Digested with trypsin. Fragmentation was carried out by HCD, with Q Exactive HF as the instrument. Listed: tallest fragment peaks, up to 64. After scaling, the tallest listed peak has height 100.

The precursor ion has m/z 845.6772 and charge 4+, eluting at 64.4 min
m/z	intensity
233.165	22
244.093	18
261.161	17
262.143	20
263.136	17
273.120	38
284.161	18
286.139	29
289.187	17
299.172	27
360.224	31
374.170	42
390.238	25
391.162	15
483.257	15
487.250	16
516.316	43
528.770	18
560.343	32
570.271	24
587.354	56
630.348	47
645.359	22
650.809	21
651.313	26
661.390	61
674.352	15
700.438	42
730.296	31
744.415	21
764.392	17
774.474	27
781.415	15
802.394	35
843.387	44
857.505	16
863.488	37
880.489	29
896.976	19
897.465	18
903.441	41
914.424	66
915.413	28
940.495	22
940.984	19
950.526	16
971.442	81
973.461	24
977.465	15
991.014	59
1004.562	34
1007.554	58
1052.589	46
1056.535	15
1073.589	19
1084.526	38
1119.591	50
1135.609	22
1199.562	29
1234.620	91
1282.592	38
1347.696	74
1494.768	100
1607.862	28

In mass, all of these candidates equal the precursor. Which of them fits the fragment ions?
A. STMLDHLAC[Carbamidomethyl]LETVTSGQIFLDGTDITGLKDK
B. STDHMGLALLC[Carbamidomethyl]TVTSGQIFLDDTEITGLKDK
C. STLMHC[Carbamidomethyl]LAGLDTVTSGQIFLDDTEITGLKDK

C (STLMHC[Carbamidomethyl]LAGLDTVTSGQIFLDDTEITGLKDK).

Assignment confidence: confident
Peak labels:
233.165  internal-IF-CO
261.161  internal-IF
262.143  y2
273.120  internal-SGQ
284.161  b3-H2O
286.139  internal-GLD
299.172  internal-GQI
374.170  internal-TSGQ
390.238  y3
560.343  y5
570.271  b5
650.809  b12^2
651.313  b12^2 M+1
661.390  y6
674.352  y12^2
730.296  b6
774.474  y7
843.387  b7
896.976  y16^2
914.424  b8
940.495  y17^2
971.442  b9
991.014  y18^2
1004.562  y9
1056.535  a10
1084.526  b10
1119.591  y10
1199.562  b11
1234.620  y11
1282.592  b12-H2O
1347.696  y12
1494.768  y13
1607.862  y14